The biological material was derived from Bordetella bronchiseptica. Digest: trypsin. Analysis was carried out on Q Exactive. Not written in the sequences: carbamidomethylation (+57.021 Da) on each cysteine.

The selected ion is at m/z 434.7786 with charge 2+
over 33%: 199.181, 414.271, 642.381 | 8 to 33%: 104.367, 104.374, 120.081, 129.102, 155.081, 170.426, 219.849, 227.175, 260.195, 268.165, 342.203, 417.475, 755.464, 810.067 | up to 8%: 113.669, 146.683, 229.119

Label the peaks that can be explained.
129.102 [y1-H2O]; 155.081 [int(PG)]; 199.181 [a2]; 227.175 [b2]; 229.119 [int(ID)]; 260.195 [y2]; 268.165 [int(LPG)]; 342.203 [b3]; 414.271 [y4]; 642.381 [y6]; 755.464 [y7]

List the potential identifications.
LIDLPGLK
ID confidence: near certain
Alternatives: nothing close

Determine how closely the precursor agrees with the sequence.
Against the calculated m/z of 434.7788, the error is -0.4 ppm.

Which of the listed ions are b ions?
b2 and b3.

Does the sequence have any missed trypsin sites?
No site was missed.

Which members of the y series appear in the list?
y2, y4, y6 and y7.